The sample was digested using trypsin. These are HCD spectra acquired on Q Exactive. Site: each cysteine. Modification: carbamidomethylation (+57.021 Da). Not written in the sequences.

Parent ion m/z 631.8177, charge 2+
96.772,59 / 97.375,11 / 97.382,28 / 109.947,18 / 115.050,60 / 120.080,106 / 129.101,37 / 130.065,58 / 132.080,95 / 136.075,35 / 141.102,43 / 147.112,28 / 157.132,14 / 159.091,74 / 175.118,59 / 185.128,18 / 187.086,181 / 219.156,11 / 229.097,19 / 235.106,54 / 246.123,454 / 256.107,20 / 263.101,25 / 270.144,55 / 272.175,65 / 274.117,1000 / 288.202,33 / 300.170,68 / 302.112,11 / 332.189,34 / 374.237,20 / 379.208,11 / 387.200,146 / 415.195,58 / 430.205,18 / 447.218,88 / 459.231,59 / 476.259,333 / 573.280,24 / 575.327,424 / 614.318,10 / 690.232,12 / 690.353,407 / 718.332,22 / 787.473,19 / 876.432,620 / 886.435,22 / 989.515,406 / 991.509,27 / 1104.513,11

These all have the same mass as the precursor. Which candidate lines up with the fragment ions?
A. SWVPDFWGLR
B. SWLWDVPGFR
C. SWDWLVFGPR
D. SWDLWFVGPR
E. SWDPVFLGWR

Candidate B, SWLWDVPGFR. How many b and y ions does each candidate match? 4 for A, 10 for B, 6 for C, 5 for D and 3 for E.

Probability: 99%
Annotated peaks: imm F 120.08 | imm W 159.09 | y1 175.12 | a2 246.12 | b2-H2O 256.11 | WL-CO internal 272.18 | b2 274.12 | WL internal 300.17 | WD internal 302.11 | y3 379.21 | b3 387.20 | LWD internal 415.20 | y7-NH3 2+ 430.21 | y4-NH3 459.23 | y4 476.26 | b4 573.28 | y5 575.33 | y6 690.35 | y7 876.43 | y8 989.52